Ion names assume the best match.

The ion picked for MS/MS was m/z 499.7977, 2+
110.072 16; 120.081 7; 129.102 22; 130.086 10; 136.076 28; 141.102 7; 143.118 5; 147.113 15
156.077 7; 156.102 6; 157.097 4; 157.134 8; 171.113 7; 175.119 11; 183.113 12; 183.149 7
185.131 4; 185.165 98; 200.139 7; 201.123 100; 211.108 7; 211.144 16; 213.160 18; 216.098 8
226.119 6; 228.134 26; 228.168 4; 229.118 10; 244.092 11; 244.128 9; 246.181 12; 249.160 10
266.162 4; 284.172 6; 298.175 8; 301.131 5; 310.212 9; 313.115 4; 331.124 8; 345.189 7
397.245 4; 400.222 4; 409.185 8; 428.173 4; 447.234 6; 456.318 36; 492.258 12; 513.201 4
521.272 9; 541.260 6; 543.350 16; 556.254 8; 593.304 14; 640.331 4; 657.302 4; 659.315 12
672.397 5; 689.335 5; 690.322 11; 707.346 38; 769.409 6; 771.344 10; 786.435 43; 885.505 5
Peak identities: 129.102 [y(1)-H2O]; 130.086 [y(1)-NH3]; 147.113 [y(1)]; 185.165 [a(2)]; 213.160 [b(2)]; 246.181 [y(2)]; 298.175 [internal SPL]; 310.212 [internal PLV]; 313.115 [internal NES-H2O]; 331.124 [internal NES]; 397.245 [internal SPLV]; 456.318 [y(4)]; 543.350 [y(5)]; 640.331 [b(6)]; 672.397 [y(6)]; 769.409 [y(7)-NH3]; 786.435 [y(7)]; 885.505 [y(8)]
Putative IDs:
- LVNESPLVK (prob. 99%)
Chemical formula: C45H79N11O14
Theoretical neutral mass: 997.5808 Da
Bond coverage: 8 of 8
Stretches of unproven order: none

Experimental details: Species listed for the study: Spodoptera frugiperda and Trichoplusia ni. Cleavage enzyme: trypsin. Charge deconvolution was applied to those fragments whose charge was readable.